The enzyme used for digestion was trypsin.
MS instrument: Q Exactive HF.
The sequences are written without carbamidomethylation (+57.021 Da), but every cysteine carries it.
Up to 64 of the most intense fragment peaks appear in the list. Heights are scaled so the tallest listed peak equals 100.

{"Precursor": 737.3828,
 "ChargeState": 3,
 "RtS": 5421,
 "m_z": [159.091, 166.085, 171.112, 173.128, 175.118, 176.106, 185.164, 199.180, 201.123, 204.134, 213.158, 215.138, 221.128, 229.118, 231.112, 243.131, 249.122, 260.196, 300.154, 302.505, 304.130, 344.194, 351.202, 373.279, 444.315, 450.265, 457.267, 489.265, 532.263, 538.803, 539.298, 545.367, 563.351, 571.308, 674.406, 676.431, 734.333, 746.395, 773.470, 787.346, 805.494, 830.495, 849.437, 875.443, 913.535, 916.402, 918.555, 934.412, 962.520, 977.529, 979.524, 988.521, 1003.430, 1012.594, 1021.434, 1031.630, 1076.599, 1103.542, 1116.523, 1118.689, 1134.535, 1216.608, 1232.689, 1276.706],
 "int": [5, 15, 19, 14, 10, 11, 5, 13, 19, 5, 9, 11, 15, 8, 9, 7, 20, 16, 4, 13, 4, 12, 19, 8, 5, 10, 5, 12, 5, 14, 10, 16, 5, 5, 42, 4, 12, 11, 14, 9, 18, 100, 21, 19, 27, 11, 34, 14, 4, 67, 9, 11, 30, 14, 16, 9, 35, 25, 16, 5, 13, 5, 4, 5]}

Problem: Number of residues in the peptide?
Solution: 21 residues long.

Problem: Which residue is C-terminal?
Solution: K, that is, lysine.

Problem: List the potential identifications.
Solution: FTIGEGEAESIVM(ox)GVETALLK
Estimated confidence: 99%

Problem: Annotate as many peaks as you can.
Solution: y8 at 830.495, y9 at 977.529, y6 at 674.406, y10 at 1076.599, b10-H2O at 1003.430, y9-CH4SO at 913.535, b2 at 249.122, internal-SI at 201.123, internal-IG at 171.112, y2 at 260.196, b11-H2O at 1116.523, b10 at 1021.434, y5 at 545.367, a2 at 221.128, internal-SI-CO at 173.128, b9 at 934.412, y10-CH4SO at 1012.594, y10++ at 538.803, y7 at 773.470, b11 at 1134.535, b3-H2O at 344.194, y9++ at 489.265, b7 at 734.333, b9-H2O at 916.402, internal-TI at 215.138, b2-H2O at 231.112, internal-IV at 213.158, y3 at 373.279, internal-VE at 229.118, y12 at 1276.706, y9-CH4SO++ at 457.267, internal-IV-CO at 185.164, y4 at 444.315, internal-VM(ox)G at 304.130, internal-IGE at 300.154

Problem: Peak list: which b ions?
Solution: b2, b7, b9, b10 and b11.

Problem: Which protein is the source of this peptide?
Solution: peptidylprolyl isomerase (A0A7M7Q270), residues 170 to 190 (other genes whose proteins hold it: 1).

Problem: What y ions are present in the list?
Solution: y2, y3, y4, y5, y6, y7, y8, y9, y10 and y12.